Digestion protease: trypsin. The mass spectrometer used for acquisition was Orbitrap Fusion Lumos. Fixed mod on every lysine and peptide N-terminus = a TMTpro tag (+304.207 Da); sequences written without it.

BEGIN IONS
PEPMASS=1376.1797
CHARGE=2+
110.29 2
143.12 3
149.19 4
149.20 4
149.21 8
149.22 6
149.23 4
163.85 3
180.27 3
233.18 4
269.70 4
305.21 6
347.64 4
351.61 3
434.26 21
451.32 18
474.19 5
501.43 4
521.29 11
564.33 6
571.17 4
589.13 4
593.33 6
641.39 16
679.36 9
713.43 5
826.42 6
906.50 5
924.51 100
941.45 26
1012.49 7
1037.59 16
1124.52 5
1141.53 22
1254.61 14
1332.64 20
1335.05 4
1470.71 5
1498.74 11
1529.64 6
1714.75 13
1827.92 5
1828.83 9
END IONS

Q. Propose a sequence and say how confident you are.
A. ESASFDAEISEEDIPGEW[+3.9949]K (prob. 90%)

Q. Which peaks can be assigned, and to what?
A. 305.21 cleaved tag, 434.26 b1, 451.32 y1, 474.19 internal PGEW[+3.9949], 521.29 b2, 564.33 a3, 641.39 y2, 679.36 b4, 826.42 b5, 906.50 y5-H2O, 924.51 y5, 941.45 b6, 1012.49 b7, 1037.59 y6, 1141.53 b8, 1254.61 b9, 1714.75 b13

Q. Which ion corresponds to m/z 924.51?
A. Identity of m/z 924.51: y5 - the last 5 residues (PGEWK), charge 1+.

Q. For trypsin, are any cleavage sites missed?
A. Count: 0.